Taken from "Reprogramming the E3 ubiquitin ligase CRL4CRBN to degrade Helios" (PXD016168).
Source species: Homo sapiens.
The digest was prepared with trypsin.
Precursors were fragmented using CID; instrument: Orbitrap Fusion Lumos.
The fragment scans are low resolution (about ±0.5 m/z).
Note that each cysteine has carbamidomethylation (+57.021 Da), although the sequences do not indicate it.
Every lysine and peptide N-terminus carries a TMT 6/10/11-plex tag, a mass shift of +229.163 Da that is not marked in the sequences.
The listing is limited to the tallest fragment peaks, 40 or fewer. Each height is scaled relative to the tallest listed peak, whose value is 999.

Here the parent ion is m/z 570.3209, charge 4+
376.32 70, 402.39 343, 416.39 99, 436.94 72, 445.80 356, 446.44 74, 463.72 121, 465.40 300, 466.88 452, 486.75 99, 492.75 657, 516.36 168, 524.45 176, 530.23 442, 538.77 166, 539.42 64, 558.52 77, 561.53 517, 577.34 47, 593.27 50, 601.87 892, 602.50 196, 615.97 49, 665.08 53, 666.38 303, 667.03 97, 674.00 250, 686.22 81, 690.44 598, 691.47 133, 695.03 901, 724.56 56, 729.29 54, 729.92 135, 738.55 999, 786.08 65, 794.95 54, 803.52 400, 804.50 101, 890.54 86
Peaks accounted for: 376.32 is y1+, 416.39 is y5++, 466.88 is y6++, 516.36 is y7++, 601.87 is y9++, 695.03 is y11++, 463.72 is y11+++, 738.55 is y12++, 492.75 is y12+++, 794.95 is y13++, 577.34 is b3+, 690.44 is b4+, 803.52 is b5+, 890.54 is b6+, 538.77 is b8++, 674.00 is b11++, 724.56 is b12++, 786.08 is y13-H2O++, 558.52 is b9-H2O++, 665.08 is b11-H2O++, 666.38 is y10++ or y4-H2O+, 691.47 is b4+ isotope, 804.50 is b5+ isotope
Top candidate: IFSLLSGEGNVTFNGHK - 0.99
Elemental formula: C98[13C]8H166N24[15N]2O29
Mass error: +1.0 ppm
Matched intensity: 68%
Bonds covered: 9 of 16
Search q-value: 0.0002
Source protein: WD repeat-containing protein 3 (WDR3, Q9UNX4)
Location: 91-107
Species: Homo sapiens
Order taken from the database: I1-S3, G7-E8, G9-N10, F13-H16